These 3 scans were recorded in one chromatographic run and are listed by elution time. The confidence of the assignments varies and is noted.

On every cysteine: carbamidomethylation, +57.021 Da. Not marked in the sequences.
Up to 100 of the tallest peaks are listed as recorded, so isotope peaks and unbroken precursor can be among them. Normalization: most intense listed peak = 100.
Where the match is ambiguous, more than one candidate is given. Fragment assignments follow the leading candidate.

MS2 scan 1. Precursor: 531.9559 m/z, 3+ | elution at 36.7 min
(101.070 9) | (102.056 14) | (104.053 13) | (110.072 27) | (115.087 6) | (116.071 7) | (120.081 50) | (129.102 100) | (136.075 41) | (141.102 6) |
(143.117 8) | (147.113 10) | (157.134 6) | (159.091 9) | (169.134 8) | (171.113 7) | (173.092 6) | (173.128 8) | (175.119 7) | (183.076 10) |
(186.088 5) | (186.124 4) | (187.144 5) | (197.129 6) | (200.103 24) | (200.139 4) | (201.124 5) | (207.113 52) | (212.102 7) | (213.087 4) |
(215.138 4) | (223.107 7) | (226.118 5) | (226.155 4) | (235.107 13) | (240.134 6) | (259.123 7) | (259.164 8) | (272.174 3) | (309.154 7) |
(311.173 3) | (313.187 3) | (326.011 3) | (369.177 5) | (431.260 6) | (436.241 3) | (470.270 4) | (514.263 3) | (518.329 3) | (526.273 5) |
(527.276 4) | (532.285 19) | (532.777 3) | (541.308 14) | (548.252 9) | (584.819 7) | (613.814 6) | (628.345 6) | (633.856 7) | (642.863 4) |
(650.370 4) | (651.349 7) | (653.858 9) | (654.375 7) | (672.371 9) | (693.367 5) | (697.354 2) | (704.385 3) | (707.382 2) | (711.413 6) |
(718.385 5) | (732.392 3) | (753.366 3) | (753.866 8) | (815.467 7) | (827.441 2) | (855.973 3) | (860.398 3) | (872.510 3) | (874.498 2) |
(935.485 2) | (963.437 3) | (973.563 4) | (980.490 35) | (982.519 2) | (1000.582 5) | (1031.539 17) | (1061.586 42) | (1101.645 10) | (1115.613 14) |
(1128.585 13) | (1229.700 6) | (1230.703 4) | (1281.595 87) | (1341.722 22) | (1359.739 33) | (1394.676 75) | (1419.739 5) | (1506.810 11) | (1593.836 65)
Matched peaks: 518.33 y5, 874.50 y8, 973.56 y9, 1101.65 y10, 1359.74 y12, 1506.81 y13, 235.11 b2, 963.44 b8, 1419.74 b12, 1341.72 y12-18, 207.11 a2, 526.27 prec-17(3+), 1593.84 prec, 102.06 imm E, 120.08 imm F
Possible sequences:
1) SFEEKVENLKSKVG [0.70]
Observed mass: 1592.846 Da

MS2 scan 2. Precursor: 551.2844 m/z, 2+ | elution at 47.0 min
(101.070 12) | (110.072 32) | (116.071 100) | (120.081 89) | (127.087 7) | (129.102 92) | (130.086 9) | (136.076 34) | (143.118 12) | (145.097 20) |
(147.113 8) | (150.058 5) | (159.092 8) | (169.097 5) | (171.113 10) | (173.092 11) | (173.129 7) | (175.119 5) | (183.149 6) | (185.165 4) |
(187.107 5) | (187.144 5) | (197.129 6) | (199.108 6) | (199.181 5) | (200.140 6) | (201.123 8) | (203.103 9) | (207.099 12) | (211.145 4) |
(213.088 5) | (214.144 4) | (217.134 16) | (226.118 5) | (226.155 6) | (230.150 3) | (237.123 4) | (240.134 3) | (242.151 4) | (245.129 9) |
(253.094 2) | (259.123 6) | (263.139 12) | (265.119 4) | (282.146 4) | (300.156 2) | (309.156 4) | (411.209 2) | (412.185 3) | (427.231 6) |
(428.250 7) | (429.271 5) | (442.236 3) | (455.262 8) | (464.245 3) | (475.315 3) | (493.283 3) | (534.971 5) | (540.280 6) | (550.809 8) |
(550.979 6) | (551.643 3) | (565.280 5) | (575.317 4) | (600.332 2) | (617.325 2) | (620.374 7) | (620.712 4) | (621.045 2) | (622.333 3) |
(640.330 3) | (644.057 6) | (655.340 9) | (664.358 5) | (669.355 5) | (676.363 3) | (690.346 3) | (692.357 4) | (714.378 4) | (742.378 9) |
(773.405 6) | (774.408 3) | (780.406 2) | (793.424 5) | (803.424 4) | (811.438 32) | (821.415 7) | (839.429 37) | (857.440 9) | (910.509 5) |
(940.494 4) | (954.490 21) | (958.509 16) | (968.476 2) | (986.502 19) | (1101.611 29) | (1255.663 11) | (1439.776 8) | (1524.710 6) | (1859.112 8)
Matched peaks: 116.07 y1, 263.14 y2, 655.34 y5, 857.44 y7, 954.49 y8, 245.13 b2, 575.32 b5, 676.36 b6, 839.43 b7, 986.50 b8, 821.42 b7-18, 411.21 b7-18(2+), 968.48 b8-18, 217.13 a2, 811.44 a7, 958.51 a8, 282.15 internal PTT-18, 300.16 internal PTT, 412.19 internal TYF, 428.25 internal PTTK, 540.28 internal KTYF, 692.36 internal PTTKTY, 120.08 imm F, 136.08 imm Y
Possible sequences:
1) FPTTKTYFP [0.95]
Elemental formula: C55H76N10O14 | Observed mass: 1100.554 Da | Order not fixed by the main ion series: none

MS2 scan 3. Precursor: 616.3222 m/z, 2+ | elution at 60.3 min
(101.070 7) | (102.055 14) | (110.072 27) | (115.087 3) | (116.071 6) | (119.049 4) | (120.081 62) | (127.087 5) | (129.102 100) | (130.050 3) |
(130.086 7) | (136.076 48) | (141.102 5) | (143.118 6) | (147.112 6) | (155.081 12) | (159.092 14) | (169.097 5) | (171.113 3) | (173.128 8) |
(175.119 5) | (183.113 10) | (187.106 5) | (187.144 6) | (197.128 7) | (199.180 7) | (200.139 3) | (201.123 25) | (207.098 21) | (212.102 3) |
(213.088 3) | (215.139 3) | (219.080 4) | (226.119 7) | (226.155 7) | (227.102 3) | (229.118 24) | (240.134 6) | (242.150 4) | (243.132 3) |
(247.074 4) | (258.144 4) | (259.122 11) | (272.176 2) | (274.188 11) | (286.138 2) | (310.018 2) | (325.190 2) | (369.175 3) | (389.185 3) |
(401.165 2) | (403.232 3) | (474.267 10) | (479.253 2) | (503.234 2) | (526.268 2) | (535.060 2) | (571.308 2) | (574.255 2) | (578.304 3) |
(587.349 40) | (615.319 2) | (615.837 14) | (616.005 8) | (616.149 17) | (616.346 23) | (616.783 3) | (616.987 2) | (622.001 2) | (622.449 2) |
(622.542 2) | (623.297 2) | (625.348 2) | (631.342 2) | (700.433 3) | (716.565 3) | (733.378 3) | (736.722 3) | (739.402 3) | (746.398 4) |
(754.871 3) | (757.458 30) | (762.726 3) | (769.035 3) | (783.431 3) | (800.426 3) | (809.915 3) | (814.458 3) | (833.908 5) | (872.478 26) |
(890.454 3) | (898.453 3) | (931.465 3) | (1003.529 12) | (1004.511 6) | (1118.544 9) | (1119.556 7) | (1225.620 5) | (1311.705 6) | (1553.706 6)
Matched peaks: 175.12 y1, 274.19 y2, 403.23 y3, 474.27 y4, 587.35 y5, 700.43 y6, 757.46 y7, 872.48 y8, 1003.53 y9, 1118.54 y10, 229.12 b2, 201.12 a2, 286.14 internal DGI, 102.06 imm E, 1119.56 y10 M+1
Possible sequences:
1) LDMDGIIAEVR [0.99]
Elemental formula: C52H90N14O18S | Observed mass: 1230.630 Da | Order not fixed by the main ion series: none

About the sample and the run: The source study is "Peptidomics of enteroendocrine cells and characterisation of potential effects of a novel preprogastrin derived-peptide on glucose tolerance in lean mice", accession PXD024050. Organism: Mus musculus. These peptides were analyzed without prior protease digestion. Acquisition instrument: Q Exactive.